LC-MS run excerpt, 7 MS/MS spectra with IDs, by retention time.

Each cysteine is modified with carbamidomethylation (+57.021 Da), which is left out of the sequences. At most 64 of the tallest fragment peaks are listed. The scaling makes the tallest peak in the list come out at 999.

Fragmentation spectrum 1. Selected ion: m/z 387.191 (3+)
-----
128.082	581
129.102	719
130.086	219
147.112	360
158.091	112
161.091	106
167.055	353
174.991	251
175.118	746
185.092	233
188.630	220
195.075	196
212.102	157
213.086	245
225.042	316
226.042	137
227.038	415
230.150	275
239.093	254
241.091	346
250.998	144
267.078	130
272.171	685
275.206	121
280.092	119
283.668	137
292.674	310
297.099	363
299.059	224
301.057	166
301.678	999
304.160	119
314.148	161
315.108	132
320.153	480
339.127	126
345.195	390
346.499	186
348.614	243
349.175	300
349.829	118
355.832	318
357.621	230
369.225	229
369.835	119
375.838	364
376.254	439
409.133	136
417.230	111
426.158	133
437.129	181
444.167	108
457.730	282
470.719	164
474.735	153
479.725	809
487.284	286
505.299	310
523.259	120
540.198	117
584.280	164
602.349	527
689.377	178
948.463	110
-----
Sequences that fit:
  NPDGSSPETKK - 99%
Explained peaks: 129.10: y1-H2O, 130.09: y1-NH3, 147.11: y1, 188.63: y3 2+, 195.08: b2-NH3, 212.10: b2, 275.21: y2, 292.67: y5-H2O 2+, 301.68: y5 2+, 345.20: y6 2+, 349.18: y10 3+, 376.25: y3, 474.74: y9 2+, 487.28: y4-H2O, 505.30: y4, 523.26: y10 2+, 540.20: b6-H2O, 602.35: y5, 689.38: y6, 948.46: y9

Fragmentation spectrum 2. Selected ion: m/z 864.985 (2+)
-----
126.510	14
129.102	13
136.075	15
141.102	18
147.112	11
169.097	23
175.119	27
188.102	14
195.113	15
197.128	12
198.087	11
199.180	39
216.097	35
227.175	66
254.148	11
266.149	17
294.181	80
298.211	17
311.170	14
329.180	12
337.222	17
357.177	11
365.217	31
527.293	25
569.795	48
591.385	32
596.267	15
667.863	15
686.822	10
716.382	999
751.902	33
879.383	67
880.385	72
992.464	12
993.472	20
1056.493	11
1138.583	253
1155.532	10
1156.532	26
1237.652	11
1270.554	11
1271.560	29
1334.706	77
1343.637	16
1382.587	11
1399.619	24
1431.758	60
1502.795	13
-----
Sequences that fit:
  LLAPPVPGQESLPSPAR - 90%
Explained peaks: 141.10: int AP-CO, 169.10: int AP, 175.12: y1, 195.11: int PP, 197.13: int PV, 199.18: a2, 227.18: b2, 254.15: int VPG, 266.15: int APP, 294.18: int PPV, 298.21: b3, 365.22: int APPV, 527.29: y5, 569.80: y11 2+, 591.39: b6, 716.38: y14 2+, 751.90: y15 2+, 1138.58: y11, 1237.65: y12, 1334.71: y13, 1431.76: y14, 1502.80: y15

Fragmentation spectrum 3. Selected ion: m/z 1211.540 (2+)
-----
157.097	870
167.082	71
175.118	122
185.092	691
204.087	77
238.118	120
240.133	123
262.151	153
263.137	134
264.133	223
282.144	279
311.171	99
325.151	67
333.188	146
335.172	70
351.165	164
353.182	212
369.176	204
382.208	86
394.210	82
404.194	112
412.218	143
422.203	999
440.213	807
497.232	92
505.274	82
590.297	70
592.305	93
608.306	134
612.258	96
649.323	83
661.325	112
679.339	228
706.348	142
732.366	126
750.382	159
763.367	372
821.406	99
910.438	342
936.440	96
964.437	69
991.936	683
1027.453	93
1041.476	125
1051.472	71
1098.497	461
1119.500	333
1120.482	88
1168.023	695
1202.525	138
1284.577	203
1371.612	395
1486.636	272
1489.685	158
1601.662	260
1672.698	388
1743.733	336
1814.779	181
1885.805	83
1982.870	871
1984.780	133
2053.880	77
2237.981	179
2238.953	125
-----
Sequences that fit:
  SPPSAPAAAADDSWGMFGGGSTAASR - 99%
Explained peaks: 157.10: a2, 167.08: b2-H2O, 175.12: y1, 185.09: b2, 240.13: int APA, 262.15: y2, 264.13: b3-H2O, 282.14: b3, 311.17: int APAA, 333.19: y3, 351.17: b4-H2O, 353.18: int PPSA, 369.18: b4, 382.21: int PAAAA, 412.22: a5, 422.20: b5-H2O, 440.21: b5, 497.23: int PAAAAD, 505.27: y5, 590.30: b7-H2O, 592.31: y6, 608.31: b7, 649.32: y7, 661.33: b8-H2O, 679.34: b8, 706.35: y8, 732.37: b9-H2O, 750.38: b9, 763.37: y9, 821.41: b10, 910.44: y10, 936.44: b11, 991.94: y21 2+, 1027.45: y22 2+, 1041.48: y11, 1051.47: b12, 1098.50: y12, 1119.50: y24 2+, 1120.48: b13-H2O, 1168.02: y25 2+, 1202.53: precursor-H2O 2+, 1284.58: y13, 1371.61: y14, 1486.64: y15, 1601.66: y16, 1672.70: y17, 1743.73: y18, 1814.78: y19, 1885.81: y20, 1982.87: y21, 2237.98: y24

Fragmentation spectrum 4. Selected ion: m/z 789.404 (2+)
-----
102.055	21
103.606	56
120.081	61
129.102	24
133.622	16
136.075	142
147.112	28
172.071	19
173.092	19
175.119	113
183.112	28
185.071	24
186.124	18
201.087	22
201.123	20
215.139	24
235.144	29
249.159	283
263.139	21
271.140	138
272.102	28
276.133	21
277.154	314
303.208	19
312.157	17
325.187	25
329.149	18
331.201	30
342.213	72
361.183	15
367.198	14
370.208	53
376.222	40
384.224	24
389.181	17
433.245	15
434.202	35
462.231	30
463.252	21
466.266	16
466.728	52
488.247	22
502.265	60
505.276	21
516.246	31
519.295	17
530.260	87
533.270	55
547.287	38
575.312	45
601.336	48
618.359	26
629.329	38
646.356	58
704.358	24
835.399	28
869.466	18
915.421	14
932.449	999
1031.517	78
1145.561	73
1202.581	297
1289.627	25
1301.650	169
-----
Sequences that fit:
  IYVGNVPMELTADR - 99%
Explained peaks: 102.06: imm E, 136.08: imm Y, 172.07: int GN, 173.09: int TA, 175.12: y1, 215.14: int LT, 235.14: int YV-CO, 249.16: a2, 263.14: int YV, 271.14: int VGN, 277.15: b2, 361.18: y3, 370.21: int VGNV, 376.22: b3, 433.25: b4, 434.20: int YVGN, 462.23: y4, 466.73: y8 2+, 519.30: a5, 530.26: b5-NH3, 547.29: b5, 575.31: y5, 618.36: a6, 629.33: b6-NH3, 646.36: b6, 704.36: y6, 835.40: y7, 915.42: y8-NH3, 932.45: y8, 1031.52: y9, 1145.56: y10, 1202.58: y11, 1301.65: y12

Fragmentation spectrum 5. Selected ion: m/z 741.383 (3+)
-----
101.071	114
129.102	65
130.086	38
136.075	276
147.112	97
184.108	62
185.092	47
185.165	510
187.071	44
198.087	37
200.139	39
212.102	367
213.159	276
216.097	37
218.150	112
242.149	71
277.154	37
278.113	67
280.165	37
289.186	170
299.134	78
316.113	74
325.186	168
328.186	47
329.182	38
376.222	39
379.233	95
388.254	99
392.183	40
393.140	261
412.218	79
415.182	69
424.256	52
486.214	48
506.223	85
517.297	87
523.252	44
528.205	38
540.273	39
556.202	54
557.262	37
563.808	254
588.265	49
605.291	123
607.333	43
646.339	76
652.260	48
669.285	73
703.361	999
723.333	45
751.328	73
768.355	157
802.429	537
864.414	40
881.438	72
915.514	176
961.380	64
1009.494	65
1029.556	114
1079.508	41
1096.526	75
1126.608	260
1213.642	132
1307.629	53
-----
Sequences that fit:
  LVYNDYLQSPNLVGEEVAAK - 99%
Explained peaks: 101.07: imm Q, 129.10: y1-H2O, 130.09: y1-NH3, 136.08: imm Y, 147.11: y1, 184.11: int PN-CO, 185.09: int SP, 185.17: a2, 187.07: int GE, 198.09: int QS-H2O, 200.14: y2-H2O, 212.10: int PN, 213.16: b2, 216.10: int QS, 218.15: y2, 242.15: int LQ, 277.15: int YL, 278.11: int YN, 289.19: y3, 299.13: int SPN, 316.11: int GEE, 325.19: int PNL, 329.18: int LQS, 376.22: b3, 388.25: y4, 392.18: int DYL, 393.14: int YND, 412.22: int SPNL, 415.18: int VGEE, 424.26: int PNLV, 506.22: int NDYL, 517.30: y5, 556.20: int YNDY, 563.81: y11 2+, 588.27: b5-NH3, 605.29: b5, 646.34: y6, 703.36: y7, 751.33: b6-NH3, 768.36: b6, 802.43: y8, 864.41: b7-NH3, 881.44: b7, 915.51: y9, 1009.49: b8, 1029.56: y10, 1079.51: b9-NH3, 1096.53: b9, 1126.61: y11, 1213.64: y12, 1307.63: b11

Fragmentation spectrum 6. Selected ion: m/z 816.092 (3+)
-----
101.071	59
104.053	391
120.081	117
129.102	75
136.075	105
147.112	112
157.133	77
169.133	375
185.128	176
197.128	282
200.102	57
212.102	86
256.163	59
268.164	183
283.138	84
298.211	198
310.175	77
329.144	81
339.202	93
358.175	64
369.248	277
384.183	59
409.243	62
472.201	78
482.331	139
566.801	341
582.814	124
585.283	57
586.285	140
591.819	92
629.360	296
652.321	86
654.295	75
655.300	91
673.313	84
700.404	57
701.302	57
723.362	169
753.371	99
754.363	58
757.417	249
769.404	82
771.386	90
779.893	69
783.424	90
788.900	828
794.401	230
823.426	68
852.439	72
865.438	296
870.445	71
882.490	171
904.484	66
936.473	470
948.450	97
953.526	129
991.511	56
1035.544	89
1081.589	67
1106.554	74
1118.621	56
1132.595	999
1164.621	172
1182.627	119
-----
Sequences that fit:
  VNDLETVVPPYLDSFGAPSAQVK - 90%
Explained peaks: 101.07: imm Q, 120.08: imm F, 129.10: y1-H2O, 136.08: imm Y, 147.11: y1, 329.14: b3, 358.18: int PPY, 384.18: int PSAQ, 472.20: int NDLE, 586.29: int PPYLD, 629.36: y6, 673.31: int PPYLDS, 700.40: y7, 753.37: b7-H2O, 754.36: b7-NH3, 757.42: y8, 771.39: b7, 779.89: y15-H2O 2+, 788.90: y15 2+, 852.44: b8-H2O, 870.45: b8, 904.48: y9, 991.51: y10, 1106.55: y11
Likely co-fragmented peptide: LALALGDEVAQTMPVAAAANEVYK, 3+, precursor 815.76. Ions: 185.13: b2, 298.21: b3, 310.18: y2, 369.25: b4, 409.24: y3, 482.33: b5, 723.36: y6, 783.42: b8, 794.40: y7, 865.44: y8, 882.49: b9, 936.47: y9, 953.53: b10, 1035.54: y10, 1081.59: b11, 1132.60: y11, 1182.63: b12

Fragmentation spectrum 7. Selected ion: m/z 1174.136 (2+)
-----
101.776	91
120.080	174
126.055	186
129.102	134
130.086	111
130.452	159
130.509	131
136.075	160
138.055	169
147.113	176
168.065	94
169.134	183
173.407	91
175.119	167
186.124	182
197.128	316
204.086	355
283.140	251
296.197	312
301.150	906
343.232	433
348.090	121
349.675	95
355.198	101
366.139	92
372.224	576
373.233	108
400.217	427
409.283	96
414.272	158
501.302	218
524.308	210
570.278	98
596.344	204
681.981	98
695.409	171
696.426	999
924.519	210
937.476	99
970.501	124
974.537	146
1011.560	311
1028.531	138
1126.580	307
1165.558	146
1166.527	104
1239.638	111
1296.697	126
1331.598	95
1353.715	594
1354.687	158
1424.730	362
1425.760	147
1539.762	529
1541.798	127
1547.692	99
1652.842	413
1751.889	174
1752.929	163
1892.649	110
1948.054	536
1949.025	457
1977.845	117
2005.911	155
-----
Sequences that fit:
  VSNVPVVLDAGGIDSPMPPELLK - 99%
Explained peaks: 129.10: y1-H2O, 130.09: y1-NH3, 147.11: y1, 169.13: int VP-CO, 197.13: int VP, 283.14: b3-H2O, 296.20: int VPV, 301.15: b3, 372.22: a4, 400.22: b4, 409.28: int PVVL, 524.31: int PVVLD, 596.34: b6, 695.41: b7, 696.43: y6, 924.52: y8, 974.54: y19 2+, 1011.56: y9, 1126.58: y10, 1296.70: y12, 1353.72: y13, 1424.73: y14, 1539.76: y15, 1652.84: y16, 1948.05: y19

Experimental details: The sample is from Marchantia polymorpha. Conditions of this sample: run type: fraction series; material: thallus with rhizoids; pooled conditions: Tak-1, Tak-2, Mpfer-1, Mpmri-1; extract: strong cation exchange fractionation; fraction: SCX fraction 5. Proteins were cut into peptides with trypsin. Data were collected with HCD fragmentation on Q Exactive Plus.